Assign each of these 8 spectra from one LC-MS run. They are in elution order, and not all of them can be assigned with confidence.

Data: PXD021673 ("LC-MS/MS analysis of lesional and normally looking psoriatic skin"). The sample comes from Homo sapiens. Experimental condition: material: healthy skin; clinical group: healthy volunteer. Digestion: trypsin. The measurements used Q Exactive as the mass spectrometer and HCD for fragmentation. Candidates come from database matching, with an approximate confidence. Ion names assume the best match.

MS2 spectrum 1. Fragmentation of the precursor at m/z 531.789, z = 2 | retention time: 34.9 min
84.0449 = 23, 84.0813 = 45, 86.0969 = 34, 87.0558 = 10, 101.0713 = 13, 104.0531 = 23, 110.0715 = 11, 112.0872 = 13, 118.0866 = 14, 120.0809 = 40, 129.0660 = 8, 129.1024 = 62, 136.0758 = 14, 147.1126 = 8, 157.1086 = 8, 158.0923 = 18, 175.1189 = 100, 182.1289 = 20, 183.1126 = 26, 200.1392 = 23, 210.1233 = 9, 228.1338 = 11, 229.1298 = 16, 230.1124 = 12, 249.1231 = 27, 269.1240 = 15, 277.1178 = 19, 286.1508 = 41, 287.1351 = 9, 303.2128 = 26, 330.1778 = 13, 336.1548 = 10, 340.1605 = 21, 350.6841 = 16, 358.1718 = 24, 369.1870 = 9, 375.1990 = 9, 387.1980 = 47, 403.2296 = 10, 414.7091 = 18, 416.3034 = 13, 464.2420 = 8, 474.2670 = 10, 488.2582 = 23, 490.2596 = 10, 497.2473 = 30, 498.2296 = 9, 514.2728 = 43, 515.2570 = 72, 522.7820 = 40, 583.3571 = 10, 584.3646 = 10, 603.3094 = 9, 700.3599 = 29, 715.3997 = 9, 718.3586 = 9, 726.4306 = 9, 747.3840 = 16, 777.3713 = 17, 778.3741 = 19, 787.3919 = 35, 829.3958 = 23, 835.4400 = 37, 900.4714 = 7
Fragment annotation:
y1: 118.0866
y7: 835.4400
b2: 228.1338
b6: 718.3586
b2-H2O: 210.1233
b6-H2O: 700.3599
b6-H2O 2+: 350.6841
b7-NH3: 829.3958
b7-H2O 2+: 414.7091
b8-H2O 2+: 464.2420
a1: 101.0713
a2: 200.1392
precursor-H2O 2+: 522.7820
Q-NH3 immonium: 84.0449
N immonium: 87.0558
R-NH3 immonium: 112.0872
Y immonium: 136.0758
Best hit: QVNYRGQVV (prob. 0.30); alternatively other (prob. 0.70)

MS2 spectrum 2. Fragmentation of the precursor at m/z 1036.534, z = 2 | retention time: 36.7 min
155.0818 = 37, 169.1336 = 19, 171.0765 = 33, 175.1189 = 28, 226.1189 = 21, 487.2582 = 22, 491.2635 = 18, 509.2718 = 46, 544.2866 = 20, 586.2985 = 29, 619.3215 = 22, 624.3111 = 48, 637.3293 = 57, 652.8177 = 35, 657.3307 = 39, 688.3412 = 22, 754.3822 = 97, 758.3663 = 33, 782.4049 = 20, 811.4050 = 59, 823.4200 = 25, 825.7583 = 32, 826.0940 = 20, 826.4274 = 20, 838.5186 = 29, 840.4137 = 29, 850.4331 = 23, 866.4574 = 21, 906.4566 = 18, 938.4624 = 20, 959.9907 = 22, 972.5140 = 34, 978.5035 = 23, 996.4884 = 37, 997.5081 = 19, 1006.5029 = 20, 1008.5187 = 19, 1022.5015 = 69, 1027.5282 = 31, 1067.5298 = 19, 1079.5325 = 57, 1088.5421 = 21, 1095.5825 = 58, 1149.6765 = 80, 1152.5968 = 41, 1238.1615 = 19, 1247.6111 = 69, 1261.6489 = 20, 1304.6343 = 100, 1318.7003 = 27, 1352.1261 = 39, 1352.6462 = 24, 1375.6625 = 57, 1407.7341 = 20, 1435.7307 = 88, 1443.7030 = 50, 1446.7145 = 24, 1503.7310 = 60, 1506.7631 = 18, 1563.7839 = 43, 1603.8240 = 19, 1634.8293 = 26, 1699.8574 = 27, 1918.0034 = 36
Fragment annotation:
y5: 487.2582
y6: 544.2866
y7: 657.3307
y8: 754.3822
y9: 811.4050
y12: 996.4884
y13: 1152.5968
y16: 1435.7307
y17: 1506.7631
y18: 1563.7839
y18 2+: 782.4049
y19: 1634.8293
y22: 1918.0034
b2: 155.0818
b6: 509.2718
b8: 637.3293
b15: 1261.6489
b16: 1318.7003
b21 2+: 906.4566
b6-H2O: 491.2635
b8-H2O: 619.3215
precursor-H2O 2+: 1027.5282
int. AGP: 226.1189
Best hit: GPP[Oxidation]GLAGAP[Oxidation]GLRGGAGPP[Oxidation]GPEGGK (prob. 0.70); alternatively other (prob. 0.30)

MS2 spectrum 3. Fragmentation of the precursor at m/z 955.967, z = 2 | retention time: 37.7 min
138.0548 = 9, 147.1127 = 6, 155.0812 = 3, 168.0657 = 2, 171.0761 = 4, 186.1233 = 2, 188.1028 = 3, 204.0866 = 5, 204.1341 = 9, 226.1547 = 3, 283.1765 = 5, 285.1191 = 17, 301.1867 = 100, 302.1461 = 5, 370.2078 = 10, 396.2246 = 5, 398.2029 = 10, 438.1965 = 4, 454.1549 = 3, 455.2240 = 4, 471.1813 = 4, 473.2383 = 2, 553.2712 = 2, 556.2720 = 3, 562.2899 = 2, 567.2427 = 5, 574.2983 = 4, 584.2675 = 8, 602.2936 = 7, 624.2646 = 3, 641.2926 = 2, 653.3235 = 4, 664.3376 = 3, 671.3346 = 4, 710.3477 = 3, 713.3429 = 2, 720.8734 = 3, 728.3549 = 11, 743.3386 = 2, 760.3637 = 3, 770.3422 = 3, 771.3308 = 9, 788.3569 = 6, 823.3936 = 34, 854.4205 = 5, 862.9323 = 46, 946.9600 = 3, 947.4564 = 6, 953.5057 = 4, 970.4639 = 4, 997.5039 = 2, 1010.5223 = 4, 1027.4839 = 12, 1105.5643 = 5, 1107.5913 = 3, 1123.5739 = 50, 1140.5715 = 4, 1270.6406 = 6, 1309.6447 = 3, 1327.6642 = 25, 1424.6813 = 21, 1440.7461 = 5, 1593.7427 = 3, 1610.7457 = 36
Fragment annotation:
y1: 147.1127
y2: 204.1341
y3: 301.1867
y5: 473.2383
y7: 671.3346
y8: 728.3549
y10: 953.5057
y11: 1010.5223
y12: 1123.5739
y12 2+: 562.2899
y13: 1270.6406
y14: 1327.6642
y14 2+: 664.3376
y15: 1440.7461
y15 2+: 720.8734
y18 2+: 862.9323
b5: 471.1813
b6: 584.2675
b7: 641.2926
b8: 788.3569
b17: 1610.7457
y2-H2O: 186.1233
y3-H2O: 283.1765
y4-H2O: 398.2029
y5-H2O: 455.2240
y6-H2O: 556.2720
y7-H2O: 653.3235
y8-H2O: 710.3477
y12-H2O: 1105.5643
y14-H2O: 1309.6447
y18-NH3 2+: 854.4205
b5-NH3: 454.1549
b6-NH3: 567.2427
b7-NH3: 624.2646
b8-H2O: 770.3422
b8-NH3: 771.3308
a8: 760.3637
precursor-H2O 2+: 946.9600
precursor-NH3 2+: 947.4564
int. GP: 155.0812
int. P[Oxidation]G: 171.0761
int. PK: 226.1547
int. P[Oxidation]GN: 285.1191
int. P[Oxidation]GPK: 396.2246
int. P[Oxidation]GNIGF: 602.2936
Best hit: GEP[Oxidation]GNIGFP[Oxidation]GPKGPTGDPGK (prob. 0.70); alternatively other (prob. 0.30)

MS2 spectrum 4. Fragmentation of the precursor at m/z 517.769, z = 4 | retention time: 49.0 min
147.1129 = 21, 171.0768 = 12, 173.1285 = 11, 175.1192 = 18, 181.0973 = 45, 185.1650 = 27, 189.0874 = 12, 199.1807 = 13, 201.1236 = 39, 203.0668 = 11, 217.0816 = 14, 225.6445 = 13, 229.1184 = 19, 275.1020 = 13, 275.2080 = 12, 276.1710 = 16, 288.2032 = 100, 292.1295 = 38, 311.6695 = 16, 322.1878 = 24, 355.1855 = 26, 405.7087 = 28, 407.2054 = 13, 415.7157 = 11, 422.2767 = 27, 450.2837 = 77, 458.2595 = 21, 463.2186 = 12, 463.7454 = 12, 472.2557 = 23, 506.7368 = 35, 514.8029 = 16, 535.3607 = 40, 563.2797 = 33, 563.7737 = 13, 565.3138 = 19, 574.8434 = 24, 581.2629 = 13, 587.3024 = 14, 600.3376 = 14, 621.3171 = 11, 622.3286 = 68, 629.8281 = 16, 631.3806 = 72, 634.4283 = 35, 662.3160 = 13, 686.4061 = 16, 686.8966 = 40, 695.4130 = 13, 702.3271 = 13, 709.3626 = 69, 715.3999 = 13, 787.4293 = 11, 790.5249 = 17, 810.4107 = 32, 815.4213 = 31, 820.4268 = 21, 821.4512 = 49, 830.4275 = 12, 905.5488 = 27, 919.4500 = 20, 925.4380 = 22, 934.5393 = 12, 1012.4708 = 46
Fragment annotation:
y1: 147.1129
y6: 622.3286
y6 2+: 311.6695
y7: 709.3626
y7 2+: 355.1855
y11 2+: 563.2797
b2: 217.0816
b5: 587.3024
b6: 715.3999
b7: 830.4275
b7 2+: 415.7157
b8 2+: 472.2557
b7-NH3 2+: 407.2054
b8-NH3 2+: 463.7454
a2: 189.0874
Best hit: TN[Deamidated]EKIKDLFPDGSISSSTK (prob. 0.35); alternatively other (prob. 0.65)

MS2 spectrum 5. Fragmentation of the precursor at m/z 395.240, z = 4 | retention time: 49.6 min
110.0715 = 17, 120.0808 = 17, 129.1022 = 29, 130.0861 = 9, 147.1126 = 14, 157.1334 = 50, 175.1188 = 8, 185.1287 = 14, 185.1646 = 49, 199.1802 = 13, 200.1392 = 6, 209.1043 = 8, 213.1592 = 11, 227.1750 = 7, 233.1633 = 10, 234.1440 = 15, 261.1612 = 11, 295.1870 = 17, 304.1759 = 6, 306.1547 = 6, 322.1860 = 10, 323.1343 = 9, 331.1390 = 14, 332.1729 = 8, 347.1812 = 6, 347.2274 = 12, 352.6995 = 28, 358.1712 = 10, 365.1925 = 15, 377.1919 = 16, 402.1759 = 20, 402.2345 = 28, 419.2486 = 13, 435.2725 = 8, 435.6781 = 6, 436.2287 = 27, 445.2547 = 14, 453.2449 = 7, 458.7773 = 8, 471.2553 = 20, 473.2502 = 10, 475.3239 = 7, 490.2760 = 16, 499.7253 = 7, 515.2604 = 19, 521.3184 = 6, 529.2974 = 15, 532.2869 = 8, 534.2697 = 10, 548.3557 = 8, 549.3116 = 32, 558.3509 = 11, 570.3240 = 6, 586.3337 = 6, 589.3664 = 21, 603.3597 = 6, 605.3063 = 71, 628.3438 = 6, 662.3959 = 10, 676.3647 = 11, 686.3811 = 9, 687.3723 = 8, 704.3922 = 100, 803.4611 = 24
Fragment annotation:
y1: 147.1126
y2: 234.1440
y3: 347.2274
y4: 475.3239
y5: 589.3664
y5 2+: 295.1870
y6: 704.3922
y6 2+: 352.6995
y7: 803.4611
y7 2+: 402.2345
y8 2+: 458.7773
b3: 365.1925
b4: 436.2287
b5: 549.3116
b6: 662.3959
y1-H2O: 129.1022
y1-NH3: 130.0861
y6-H2O: 686.3811
y6-NH3: 687.3723
b3-H2O: 347.1812
b5-NH3: 532.2869
a2: 200.1392
a5: 521.3184
int. AL-CO: 157.1334
int. AL: 185.1287
int. LV-CO: 185.1646
int. LI-CO: 199.1802
int. HA: 209.1043
int. LV: 213.1592
int. LI: 227.1750
int. LHA: 322.1860
int. N[Deamidated]NK: 358.1712
int. LHAL: 435.2725
int. N[Deamidated]NKI: 471.2553
H immonium: 110.0715
Best hit: NLHALILVN[Deamidated]NKISK (prob. 0.98)

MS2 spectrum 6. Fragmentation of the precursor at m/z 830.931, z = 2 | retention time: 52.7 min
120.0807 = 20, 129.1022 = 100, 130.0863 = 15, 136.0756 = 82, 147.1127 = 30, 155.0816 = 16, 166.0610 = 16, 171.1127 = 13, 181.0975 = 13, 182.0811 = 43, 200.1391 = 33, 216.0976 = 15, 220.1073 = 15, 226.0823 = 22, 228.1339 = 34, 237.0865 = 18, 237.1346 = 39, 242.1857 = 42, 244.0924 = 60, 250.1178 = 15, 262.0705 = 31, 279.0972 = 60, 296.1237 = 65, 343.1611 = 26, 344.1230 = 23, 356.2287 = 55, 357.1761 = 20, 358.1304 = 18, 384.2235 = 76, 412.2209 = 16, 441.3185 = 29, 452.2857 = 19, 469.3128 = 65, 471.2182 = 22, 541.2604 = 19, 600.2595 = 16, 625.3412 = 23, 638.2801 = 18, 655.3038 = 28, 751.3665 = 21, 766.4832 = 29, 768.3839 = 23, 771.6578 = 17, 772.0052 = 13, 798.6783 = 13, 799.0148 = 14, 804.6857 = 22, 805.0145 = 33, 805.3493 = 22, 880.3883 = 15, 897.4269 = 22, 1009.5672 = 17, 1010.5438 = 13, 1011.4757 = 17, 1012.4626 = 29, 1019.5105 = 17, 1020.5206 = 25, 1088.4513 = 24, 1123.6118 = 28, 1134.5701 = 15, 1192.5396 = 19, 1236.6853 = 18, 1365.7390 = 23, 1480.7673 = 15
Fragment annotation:
y1: 182.0811
y2: 296.1237
y10: 1192.5396
b2: 242.1857
b3: 356.2287
b4: 469.3128
b7: 766.4832
b9: 1009.5672
b10: 1123.6118
b11: 1236.6853
b12: 1365.7390
y2-NH3: 279.0972
b4-NH3: 452.2857
a4: 441.3185
int. VNE: 343.1611
int. ENL: 357.1761
int. PTVN: 412.2209
int. NENL: 471.2182
int. PTVNE: 541.2604
int. PTVNEN: 655.3038
Y immonium: 136.0756
Best hit: LKNIPTVNENLENY (prob. 0.98)

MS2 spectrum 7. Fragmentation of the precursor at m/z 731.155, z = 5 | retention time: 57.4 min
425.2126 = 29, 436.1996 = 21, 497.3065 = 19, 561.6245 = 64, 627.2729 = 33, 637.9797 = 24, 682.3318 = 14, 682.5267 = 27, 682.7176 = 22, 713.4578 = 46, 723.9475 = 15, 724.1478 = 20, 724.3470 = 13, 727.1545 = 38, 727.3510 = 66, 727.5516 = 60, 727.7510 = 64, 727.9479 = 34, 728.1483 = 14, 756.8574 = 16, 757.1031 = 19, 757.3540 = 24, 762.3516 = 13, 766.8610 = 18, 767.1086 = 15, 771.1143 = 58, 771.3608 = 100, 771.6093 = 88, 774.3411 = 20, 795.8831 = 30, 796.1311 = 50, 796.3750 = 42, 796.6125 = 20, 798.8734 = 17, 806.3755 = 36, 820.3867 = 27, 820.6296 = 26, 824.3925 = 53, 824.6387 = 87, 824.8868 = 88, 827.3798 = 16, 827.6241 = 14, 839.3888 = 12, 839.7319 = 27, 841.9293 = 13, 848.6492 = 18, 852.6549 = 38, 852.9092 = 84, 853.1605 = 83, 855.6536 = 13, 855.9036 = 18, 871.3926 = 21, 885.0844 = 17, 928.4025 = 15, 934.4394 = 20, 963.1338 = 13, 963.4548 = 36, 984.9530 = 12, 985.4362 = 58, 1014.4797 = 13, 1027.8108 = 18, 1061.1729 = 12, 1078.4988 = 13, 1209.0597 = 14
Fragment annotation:
y3: 425.2126
y5: 627.2729
y6: 774.3411
y7: 871.3926
y7 2+: 436.1996
y9: 985.4362
y15 2+: 841.9293
y15 3+: 561.6245
y17 3+: 637.9797
y19 2+: 1078.4988
y21 2+: 1209.0597
y21 3+: 806.3755
y22 3+: 839.3888
y23 3+: 885.0844
y27 3+: 1027.8108
y30 5+: 682.3318
precursor-H2O 5+: 727.1545
precursor-NH3 5+: 727.3510
y30 5+ 13C: 682.5267
precursor-NH3 5+ 13C: 727.5516
precursor-NH3 5+ 13C2: 727.7510
precursor-NH3 5+ 13C3: 727.9479
Best hit: EIINVGHSFHVNFEDNDNRSVLKGGPFSDSYR selected as M+2 (prob. 0.85); alternatively other (prob. 0.15)

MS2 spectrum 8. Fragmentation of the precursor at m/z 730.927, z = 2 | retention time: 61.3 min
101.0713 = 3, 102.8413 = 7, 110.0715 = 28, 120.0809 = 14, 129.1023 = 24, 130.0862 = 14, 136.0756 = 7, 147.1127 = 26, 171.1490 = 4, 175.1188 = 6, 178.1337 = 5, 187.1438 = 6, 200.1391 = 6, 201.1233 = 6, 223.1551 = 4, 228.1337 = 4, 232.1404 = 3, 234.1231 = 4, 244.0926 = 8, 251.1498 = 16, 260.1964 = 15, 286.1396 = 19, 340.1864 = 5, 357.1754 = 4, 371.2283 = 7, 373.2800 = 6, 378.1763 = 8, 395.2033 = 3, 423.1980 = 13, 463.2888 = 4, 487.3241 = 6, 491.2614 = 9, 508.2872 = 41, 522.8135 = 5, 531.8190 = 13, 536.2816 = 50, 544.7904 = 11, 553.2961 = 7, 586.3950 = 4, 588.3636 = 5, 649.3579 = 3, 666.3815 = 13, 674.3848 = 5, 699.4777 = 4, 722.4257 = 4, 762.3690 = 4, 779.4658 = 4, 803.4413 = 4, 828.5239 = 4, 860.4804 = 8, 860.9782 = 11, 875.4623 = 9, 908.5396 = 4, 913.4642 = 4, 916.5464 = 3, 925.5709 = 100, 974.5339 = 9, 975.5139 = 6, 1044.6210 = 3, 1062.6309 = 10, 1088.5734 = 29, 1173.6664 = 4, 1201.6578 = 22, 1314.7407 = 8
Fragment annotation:
y1: 147.1127
y2: 260.1964
y3: 373.2800
y4: 487.3241
y5: 586.3950
y6: 699.4777
y7: 828.5239
y8: 925.5709
y8 2+: 463.2888
y9: 1062.6309
y9 2+: 531.8190
y10 2+: 588.3636
y12 2+: 674.3848
b3: 286.1396
b5: 536.2816
b8: 875.4623
b9: 974.5339
b10: 1088.5734
b10 2+: 544.7904
b11: 1201.6578
b12: 1314.7407
y1-H2O: 129.1023
y1-NH3: 130.0862
y8-NH3: 908.5396
b12-NH3 2+: 649.3579
a5: 508.2872
a11: 1173.6664
int. NL-CO: 200.1391
int. LH-CO: 223.1551
int. NL: 228.1337
int. LH: 251.1498
int. PQ[Deamidated]I: 340.1864
int. GDLH: 423.1980
int. PQ[Deamidated]IVN: 553.2961
int. PQ[Deamidated]IVNL: 666.3815
H immonium: 110.0715
Best hit: IGDLHPQ[Deamidated]IVNLLK (prob. 0.98)